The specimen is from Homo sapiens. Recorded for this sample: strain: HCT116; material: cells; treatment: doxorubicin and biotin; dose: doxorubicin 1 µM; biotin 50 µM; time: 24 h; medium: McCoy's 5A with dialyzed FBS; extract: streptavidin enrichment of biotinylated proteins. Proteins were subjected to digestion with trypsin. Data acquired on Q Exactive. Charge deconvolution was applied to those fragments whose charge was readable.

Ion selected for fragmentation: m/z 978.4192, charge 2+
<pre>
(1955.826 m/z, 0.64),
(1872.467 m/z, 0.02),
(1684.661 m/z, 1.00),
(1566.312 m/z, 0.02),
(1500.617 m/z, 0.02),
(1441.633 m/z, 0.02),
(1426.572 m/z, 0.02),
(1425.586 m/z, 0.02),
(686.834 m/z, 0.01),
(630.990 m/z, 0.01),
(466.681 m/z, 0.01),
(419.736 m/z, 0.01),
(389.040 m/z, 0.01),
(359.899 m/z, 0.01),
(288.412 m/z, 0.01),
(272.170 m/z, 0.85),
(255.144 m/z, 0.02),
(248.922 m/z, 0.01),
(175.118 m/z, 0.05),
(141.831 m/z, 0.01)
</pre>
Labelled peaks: none made
Hits: unassigned
Neutral mass: 1954.824 Da